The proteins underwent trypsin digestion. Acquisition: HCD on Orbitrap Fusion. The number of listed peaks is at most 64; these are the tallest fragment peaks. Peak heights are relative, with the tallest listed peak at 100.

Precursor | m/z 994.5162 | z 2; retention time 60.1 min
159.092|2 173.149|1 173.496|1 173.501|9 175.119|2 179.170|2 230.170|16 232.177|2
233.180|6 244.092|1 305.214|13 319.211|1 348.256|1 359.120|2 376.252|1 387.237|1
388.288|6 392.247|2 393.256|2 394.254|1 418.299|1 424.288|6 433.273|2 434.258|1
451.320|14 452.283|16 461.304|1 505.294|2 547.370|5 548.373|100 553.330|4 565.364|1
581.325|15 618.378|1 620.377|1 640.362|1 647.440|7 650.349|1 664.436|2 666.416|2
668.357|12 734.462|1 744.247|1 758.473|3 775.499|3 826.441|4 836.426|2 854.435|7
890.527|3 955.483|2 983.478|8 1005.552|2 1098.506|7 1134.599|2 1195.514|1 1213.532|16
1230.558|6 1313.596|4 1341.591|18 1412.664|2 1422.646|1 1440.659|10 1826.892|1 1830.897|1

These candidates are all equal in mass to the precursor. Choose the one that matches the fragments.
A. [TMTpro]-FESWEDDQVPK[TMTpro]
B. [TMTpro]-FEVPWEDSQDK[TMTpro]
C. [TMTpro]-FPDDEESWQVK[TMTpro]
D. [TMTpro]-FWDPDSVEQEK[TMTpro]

[TMTpro]-FESWEDDQVPK[TMTpro], candidate A. Per candidate, the matched b and y ions number 16 for A, 3 for B, 2 for C and 2 for D.

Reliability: 99%
Fragment annotation:
  548.373 y2
  1341.591 b8
  452.283 b1
  1213.532 b7
  581.325 b2
  451.320 y1
  305.214 tag ion
  668.357 b3
  1440.659 b9
  983.478 b5
  1098.506 b6
  854.435 b4
  647.440 y3
  424.288 a1
  826.441 a4
  1313.596 a8
  553.330 a2
  775.499 y4
  890.527 y5
  758.473 y4-NH3
  1134.599 y7
  159.092 immonium W
  1412.664 a9
  1005.552 y6
  836.426 b4-H2O
  359.120 int(DDQ)
  955.483 a5
  650.349 b3-H2O
  1422.646 b9-H2O
  244.092 int(DQ)
  640.362 a3
  1195.514 b7-H2O